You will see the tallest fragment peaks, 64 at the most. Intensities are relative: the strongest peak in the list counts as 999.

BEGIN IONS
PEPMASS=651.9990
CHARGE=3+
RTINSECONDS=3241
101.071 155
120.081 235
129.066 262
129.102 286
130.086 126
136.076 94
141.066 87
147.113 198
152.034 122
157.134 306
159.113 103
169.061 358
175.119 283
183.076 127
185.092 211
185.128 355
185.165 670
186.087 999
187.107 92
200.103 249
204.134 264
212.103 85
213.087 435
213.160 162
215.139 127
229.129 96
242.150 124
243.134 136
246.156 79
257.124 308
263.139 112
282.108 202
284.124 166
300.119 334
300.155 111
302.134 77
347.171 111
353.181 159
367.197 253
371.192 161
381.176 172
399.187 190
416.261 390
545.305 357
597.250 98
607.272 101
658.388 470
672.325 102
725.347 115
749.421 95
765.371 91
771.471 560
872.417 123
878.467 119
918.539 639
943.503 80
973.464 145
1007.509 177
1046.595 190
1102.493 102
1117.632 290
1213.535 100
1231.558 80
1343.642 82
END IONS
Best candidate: VLPDSVIQETFKDDYGK (confidence 0.99)
Molecular formula: C88H136N20O30
Calculated monoisotopic mass: 1952.9731 Da
Precursor error: +1.0 ppm
Bond coverage: 11 of 16
Annotation:
mz,ion
147.113,y1
204.134,y2
367.197,y3
597.250,y5
725.347,y6
872.417,y7
973.464,y8
1102.493,y9
1343.642,y11
672.325,y11²⁺
765.371,y13²⁺
213.160,b2
129.102,y1-H2O
130.086,y1-NH3
187.107,y2-NH3
1213.535,y10-NH3
607.272,y10-NH3²⁺
185.165,a2
282.108,internal-PDS-H2O
284.124,internal-DSV-H2O
300.119,internal-PDS
302.134,internal-DSV
353.181,internal-IQE-H2O
371.192,internal-IQE
399.187,internal-PDSV
101.071,Imm-Q
120.081,Imm-F
136.076,Imm-Y

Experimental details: Species: Synechococcus elongatus PCC 7942 = FACHB-805. Experimental condition: strain: PCC 7942; material: isolated thylakoid membranes; genotype: wild type; medium: BG11; treatment: growth light (40 µmol photons m-2 s-1); time: 14 days. Cleavage enzyme: trypsin. Instrument = Q Exactive.